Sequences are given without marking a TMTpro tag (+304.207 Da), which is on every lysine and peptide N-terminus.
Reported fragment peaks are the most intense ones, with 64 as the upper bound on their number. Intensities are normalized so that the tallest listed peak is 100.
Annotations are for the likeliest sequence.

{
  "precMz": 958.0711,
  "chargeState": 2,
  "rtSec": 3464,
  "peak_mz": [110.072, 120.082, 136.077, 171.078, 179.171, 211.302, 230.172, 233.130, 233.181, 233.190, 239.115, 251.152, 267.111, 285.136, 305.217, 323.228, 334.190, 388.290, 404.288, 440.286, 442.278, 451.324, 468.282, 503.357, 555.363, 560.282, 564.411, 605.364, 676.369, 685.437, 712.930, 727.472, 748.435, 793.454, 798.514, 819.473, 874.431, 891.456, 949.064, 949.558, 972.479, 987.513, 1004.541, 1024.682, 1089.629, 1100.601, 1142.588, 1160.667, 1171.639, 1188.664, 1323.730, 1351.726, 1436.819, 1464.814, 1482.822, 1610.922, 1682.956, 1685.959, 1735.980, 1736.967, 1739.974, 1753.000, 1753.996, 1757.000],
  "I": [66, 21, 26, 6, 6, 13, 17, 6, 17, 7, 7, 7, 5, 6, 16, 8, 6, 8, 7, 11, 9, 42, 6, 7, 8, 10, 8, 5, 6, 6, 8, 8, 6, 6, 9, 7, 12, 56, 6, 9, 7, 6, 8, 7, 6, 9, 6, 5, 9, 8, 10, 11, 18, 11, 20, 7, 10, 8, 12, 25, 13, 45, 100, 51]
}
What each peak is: y1 +K = 451.324, y2 +L = 564.411, y3 +Y = 727.472, y4 +A = 798.514, y6 +LI = 1024.682, y9^2 +RED = 712.930, b5 = 891.456, b6 +L = 1004.541, b8 +IA = 1188.664, b9 +Y = 1351.726, b9^2 = 676.369, b10 +L = 1464.814, b5-NH3 = 874.431, b6-NH3 = 987.513, b7-NH3 = 1100.601, b8-NH3 = 1171.639, a8 = 1160.667, a9 = 1323.730, a10 = 1436.819, prec-H2O^2 = 949.064, prec-NH3^2 = 949.558, immonium Y = 136.077, tag ion = 305.217
Interpretation: GEREDLIAYLK
Probability: 0.99
Calculated monoisotopic mass: 1914.1072 Da | Matched intensity: 34% | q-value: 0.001 | Protein's organism: Bos taurus | Observed mass: 1914.128 Da | Residues whose order the peaks leave open: G1-E2, R3-D5

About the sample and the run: The material is from Mus musculus. Conditions of this sample: material: whole brain. Digest: trypsin. Recorded with HCD fragmentation (instrument: Q Exactive HF-X).